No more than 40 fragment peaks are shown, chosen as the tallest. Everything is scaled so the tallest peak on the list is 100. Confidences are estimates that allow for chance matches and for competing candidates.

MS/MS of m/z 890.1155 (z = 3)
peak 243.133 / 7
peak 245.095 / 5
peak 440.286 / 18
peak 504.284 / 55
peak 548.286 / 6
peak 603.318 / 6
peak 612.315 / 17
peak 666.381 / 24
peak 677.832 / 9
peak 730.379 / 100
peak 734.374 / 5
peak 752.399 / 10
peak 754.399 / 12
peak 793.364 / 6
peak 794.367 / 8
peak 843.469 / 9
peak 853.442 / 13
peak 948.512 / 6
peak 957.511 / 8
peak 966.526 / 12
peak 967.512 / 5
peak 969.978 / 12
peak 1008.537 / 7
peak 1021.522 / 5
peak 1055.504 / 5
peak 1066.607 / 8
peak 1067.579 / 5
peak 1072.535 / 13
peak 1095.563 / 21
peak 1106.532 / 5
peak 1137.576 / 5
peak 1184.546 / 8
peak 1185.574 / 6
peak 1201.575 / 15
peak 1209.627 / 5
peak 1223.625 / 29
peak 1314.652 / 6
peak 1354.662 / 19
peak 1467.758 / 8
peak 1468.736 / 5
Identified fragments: 504.284 y4 | 730.379 y6 | 843.469 y7 | 957.511 y8 | 1072.535 y9 | 1201.575 y10 | 1314.652 y11 | 752.399 b7 | 853.442 b8 | 966.526 b9 | 1095.563 b10 | 548.286 b10++ | 1223.625 b11 | 612.315 b11++ | 1354.662 b12 | 677.832 b12++ | 1467.758 b13 | 734.374 b13++ | 969.978 b17++ | 440.286 y4-CH4SO | 666.381 y6-CH4SO | 1008.537 y9-CH4SO | 1055.504 y9-NH3 | 1137.576 y10-CH4SO | 1184.546 y10-NH3 | 948.512 b9-H2O | 603.318 b11-H2O++ | 243.133 LE internal | 245.095 PM(+15.99) internal
Peptide: TTGLEHLTLEQMLEDNLPEPM(+15.99)LK (very high)
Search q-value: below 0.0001
From protein: Beta-ureidopropionase (100114526, A0A7M7G229)
Organism: Nasonia vitripennis
Neutral mass: 2667.325 Da

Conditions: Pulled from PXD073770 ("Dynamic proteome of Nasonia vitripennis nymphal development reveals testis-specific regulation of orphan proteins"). The sample is from Nasonia vitripennis. Proteins were cut into peptides with trypsin. Instrument of acquisition: Q Exactive HF.